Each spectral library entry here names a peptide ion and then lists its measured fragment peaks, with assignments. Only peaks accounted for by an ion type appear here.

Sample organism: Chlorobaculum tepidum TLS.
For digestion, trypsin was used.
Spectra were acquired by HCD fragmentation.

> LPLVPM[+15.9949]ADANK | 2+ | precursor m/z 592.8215
183.149 305 a2
197.129 47 internal VP
211.144 819 b2
261.156 64 y2
310.213 273 internal PLV
324.229 345 b3
332.193 49 y3
381.677 122 y7(2+)
395.302 156 a4
423.297 121 b4
431.159 86 internal PM[+15.9949]AD
502.196 56 internal PM[+15.9949]ADA
536.279 107 y10(2+)
698.347 615 y7-CH4SO
744.334 49 y7-H2O
762.345 999 y7
797.415 95 y8-CH4SO
861.414 189 y8
910.495 89 y9-CH4SO
974.498 121 y9
Est. probability: 99%

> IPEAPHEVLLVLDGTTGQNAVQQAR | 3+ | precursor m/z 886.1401
227.103 189 internal PE
229.119 238 internal EV
246.156 227 y2
374.212 224 y3
437.227 493 b8(2+)
493.768 673 b9(2+)
502.273 553 y4
601.342 343 y5
672.378 297 y6
786.422 492 y7
873.447 555 b8
954.479 232 y9-NH3
971.499 999 y9
986.530 980 b9
1072.555 447 y10
1099.613 678 b10
1198.680 513 b11
1230.619 483 y12
1345.638 592 y13
1458.727 285 y14
Est. probability: 99%

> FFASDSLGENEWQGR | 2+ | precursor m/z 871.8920
187.071 62 internal GE
203.067 74 internal SD
219.113 75 internal FA
232.140 202 y2
267.149 754 a2
295.144 398 b2
360.199 146 y3
366.181 89 b3
546.279 271 y4
675.319 74 y5
789.364 245 y6
918.404 143 y7
975.427 999 y8
1088.512 278 y9
1175.542 545 y10
1290.569 202 y11
1377.603 413 y12
1430.623 73 y13-H2O
1448.638 413 y13
Est. probability: 99%

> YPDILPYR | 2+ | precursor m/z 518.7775
185.092 138 internal PD-CO
213.087 430 internal PD
233.128 201 a2
261.124 120 b2
326.171 327 internal PDI
338.183 54 y2
376.151 116 b3
418.208 170 y3-NH3
435.235 631 y3
437.245 466 y7(2+)
548.320 454 y4
661.404 639 y5
776.430 999 y6
873.482 374 y7
Est. probability: 99%

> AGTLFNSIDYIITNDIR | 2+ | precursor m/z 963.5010
212.103 200 b3-H2O
230.113 360 b3
262.117 133 internal FN
288.203 999 y2
343.197 124 b4
618.321 204 y5
731.405 399 y6
844.482 138 y7
1007.553 312 y8
1122.579 455 y9
1235.661 201 y10
1322.693 218 y11
1436.733 375 y12
1583.808 210 y13
Est. probability: 99%

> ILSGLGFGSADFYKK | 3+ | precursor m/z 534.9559
199.180 999 a2
201.123 156 internal LS
205.097 119 internal GF
227.175 306 b2
228.134 110 internal GLG
240.134 194 internal LSG-H2O
258.145 278 internal LSG
275.208 209 y2
292.166 143 internal YK
315.166 192 internal SGLG
438.270 127 y3
560.277 113 y10(2+)
585.341 250 y4
679.839 113 y13-H2O(2+)
688.846 281 y13(2+)
700.366 248 y5
771.407 191 y6
858.437 204 y7
897.448 122 y8-H2O
915.457 897 y8
1062.525 333 y9
1119.547 727 y10
Est. probability: 99%